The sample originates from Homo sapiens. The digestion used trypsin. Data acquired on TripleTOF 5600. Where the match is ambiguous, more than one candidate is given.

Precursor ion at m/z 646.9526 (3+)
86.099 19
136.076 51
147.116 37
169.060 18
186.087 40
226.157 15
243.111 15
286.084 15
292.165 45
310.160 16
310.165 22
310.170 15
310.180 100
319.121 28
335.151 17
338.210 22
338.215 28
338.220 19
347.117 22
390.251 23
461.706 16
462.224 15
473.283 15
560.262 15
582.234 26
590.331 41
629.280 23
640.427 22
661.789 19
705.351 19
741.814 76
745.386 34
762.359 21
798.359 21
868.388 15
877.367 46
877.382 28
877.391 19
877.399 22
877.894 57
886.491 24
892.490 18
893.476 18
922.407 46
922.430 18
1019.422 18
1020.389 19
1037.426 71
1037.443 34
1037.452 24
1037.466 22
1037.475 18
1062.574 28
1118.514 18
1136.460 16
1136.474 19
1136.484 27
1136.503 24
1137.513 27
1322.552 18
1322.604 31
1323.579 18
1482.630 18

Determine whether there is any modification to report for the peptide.
Yep: carbamidomethylation on C6 and carbamidomethylation on C10.

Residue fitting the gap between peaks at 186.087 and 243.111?
Gap 57.024: glycine (G), residue mass 57.021.

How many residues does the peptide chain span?
A total of 17 residues.

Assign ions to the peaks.
147.116 y1, 390.251 y3, 590.331 y5, 705.351 y6, 762.359 y7, 922.407 y8, 461.706 y8 2+, 1037.426 y9, 1136.503 y10, 1322.604 y11, 661.789 y11 2+, 1482.630 y12, 741.814 y12 2+, 798.359 y13 2+, 877.382 y15 2+, 186.087 b2, 243.111 b3, 1019.422 y9-H2O, 1020.389 y9-NH3, 868.388 y15-H2O 2+, 169.060 b2-NH3, 86.099 immonium L/I, 1137.513 y10 isotope

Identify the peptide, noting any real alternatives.
GQGTIC[+57.0215]WVDC[+57.0215]GDAESRK [99%]

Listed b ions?
b2 and b3.

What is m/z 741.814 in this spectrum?
The ion at m/z 741.814 is y12 2+, corresponding to the last 12 residues (CWVDCGDAESRK), charge 2+.

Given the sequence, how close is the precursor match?
The calculated value is m/z 646.9526, and the resulting error is 0.0 ppm.

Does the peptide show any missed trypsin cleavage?
Yes: after R16 (1 in all).